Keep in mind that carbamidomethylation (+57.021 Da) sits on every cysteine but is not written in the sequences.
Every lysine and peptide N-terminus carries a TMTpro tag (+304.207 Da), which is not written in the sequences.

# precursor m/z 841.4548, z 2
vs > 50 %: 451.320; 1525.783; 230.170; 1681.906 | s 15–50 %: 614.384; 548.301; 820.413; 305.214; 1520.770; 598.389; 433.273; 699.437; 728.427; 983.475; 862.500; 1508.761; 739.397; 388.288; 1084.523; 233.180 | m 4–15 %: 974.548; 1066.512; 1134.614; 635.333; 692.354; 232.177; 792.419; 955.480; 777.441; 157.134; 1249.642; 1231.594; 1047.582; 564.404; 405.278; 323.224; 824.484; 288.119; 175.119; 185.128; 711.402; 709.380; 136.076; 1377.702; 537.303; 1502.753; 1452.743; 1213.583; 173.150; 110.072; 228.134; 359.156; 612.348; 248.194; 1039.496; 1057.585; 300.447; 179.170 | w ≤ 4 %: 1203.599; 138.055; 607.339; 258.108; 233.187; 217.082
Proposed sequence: QDSGQYTFK - high, 99%
Modified residues: only the fixed ones
Share of listed intensity explained: 52%
Bonds covered: 8 of 8
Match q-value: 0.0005
Protein match: Titin (TTN, Q8WZ42)
Residues: 6133-6141
Precursor neutral mass: 1680.895 Da
Residues the ladder does not order: none
Fragment annotation: 136.076 [imm Y], 305.214 [whole tag], 405.278 [a1+], 433.273 [b1+], 451.320 [y1+], 548.301 [b2+], 598.389 [y2+], 607.339 [a3+], 635.333 [b3+], 692.354 [b4+], 699.437 [y3+], 792.419 [a5+], 820.413 [b5+], 862.500 [y4+], 955.480 [a6+], 983.475 [b6+], 1047.582 [y6+], 1066.512 [b7-H2O+], 1084.523 [b7+], 1134.614 [y7+], 1203.599 [a8+], 1213.583 [b8-H2O+], 1231.594 [b8+], 1249.642 [y8+], 1681.906 [p+]

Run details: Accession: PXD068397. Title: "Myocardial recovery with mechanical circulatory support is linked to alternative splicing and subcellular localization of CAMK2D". Biological source: Homo sapiens. enzyme=trypsin. The instrument used was Q Exactive HF-X. Fragment peaks have been charge-reduced to 1+ wherever their charge could be determined.